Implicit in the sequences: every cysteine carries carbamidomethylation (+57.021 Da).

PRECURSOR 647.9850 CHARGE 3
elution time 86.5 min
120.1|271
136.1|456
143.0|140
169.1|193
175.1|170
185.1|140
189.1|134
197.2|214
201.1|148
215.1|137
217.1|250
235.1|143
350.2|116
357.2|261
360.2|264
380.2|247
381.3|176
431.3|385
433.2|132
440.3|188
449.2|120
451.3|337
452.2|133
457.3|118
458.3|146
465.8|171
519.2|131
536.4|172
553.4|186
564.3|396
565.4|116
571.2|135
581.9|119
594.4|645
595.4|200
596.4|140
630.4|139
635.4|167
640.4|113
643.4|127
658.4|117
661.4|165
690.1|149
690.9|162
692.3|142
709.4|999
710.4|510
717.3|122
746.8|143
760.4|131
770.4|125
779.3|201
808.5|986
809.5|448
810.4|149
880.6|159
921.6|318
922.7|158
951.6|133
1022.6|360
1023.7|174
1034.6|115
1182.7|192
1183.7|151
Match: TDYALPVCTLVDYAGQR - firm, 99%
Modifications: only the fixed ones; Calculated monoisotopic mass: 1940.9302 Da; Bonds covered: 14 of 16; Organism: Toxoplasma gondii
Peaks accounted for: y6 (709.4), y7 (808.5), y5 (594.4), y6 13C (710.4), immonium Y (136.1), y7 13C (809.5), b5 (564.3), y4 (431.3), y9 (1022.6), b4 (451.3), y8 (921.6), y3 (360.2), b2 (217.1), b3 (380.2), y5 13C (595.4), y10 (1182.7), y9 13C (1023.7), a5 (536.4), y1 (175.1), b6 (661.4), y8 13C (922.7), y10 13C (1183.7), y12^2 (690.1), y13^2 (746.8), a2 (189.1), b4 13C (452.2), b4-H2O (433.2), b7 (760.4), b6-H2O (643.4), b5 13C (565.4)

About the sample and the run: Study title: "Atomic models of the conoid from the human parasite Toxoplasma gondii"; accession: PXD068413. The sample comes from Toxoplasma gondii. Proteins were proteolysed with trypsin. Instrument = Orbitrap Eclipse. The fragment scans are low resolution (about ±0.5 m/z).